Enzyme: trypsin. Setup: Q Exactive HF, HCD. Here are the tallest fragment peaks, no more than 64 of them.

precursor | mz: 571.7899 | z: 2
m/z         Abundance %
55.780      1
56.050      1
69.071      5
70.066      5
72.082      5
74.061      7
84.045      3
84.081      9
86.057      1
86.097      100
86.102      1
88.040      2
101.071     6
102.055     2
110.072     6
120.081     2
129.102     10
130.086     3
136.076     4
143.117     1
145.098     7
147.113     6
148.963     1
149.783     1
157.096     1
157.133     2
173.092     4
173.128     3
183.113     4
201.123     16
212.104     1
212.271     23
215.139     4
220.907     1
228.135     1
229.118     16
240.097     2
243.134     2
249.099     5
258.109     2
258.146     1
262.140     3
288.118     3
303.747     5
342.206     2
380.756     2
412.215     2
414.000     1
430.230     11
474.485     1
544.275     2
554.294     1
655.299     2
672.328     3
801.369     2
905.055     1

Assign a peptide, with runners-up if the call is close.
IDIEQNPADK
Estimated confidence: 99%

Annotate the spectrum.
70.07 imm P, 84.05 imm E-H2O, 84.08 imm K-NH3, 86.10 imm L/I, 88.04 imm D, 101.07 imm Q, 102.06 imm E, 129.10 y1-H2O, 130.09 y1-NH3, 147.11 y1, 201.12 a2, 212.10 internal-NP, 215.14 internal-IE-CO, 229.12 b2, 240.10 internal-EQ-H2O, 243.13 internal-IE, 258.11 internal-EQ, 262.14 y2, 342.21 b3, 412.22 y4-H2O, 430.23 y4, 544.28 y5, 655.30 y6-NH3, 672.33 y6, 801.37 y7

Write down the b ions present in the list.
b2 and b3.

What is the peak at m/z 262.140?
You are looking at y2 at m/z 262.140, which corresponds to the last 2 residues (DK), charge 1+.

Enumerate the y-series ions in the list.
y1, y2, y4, y5, y6 and y7.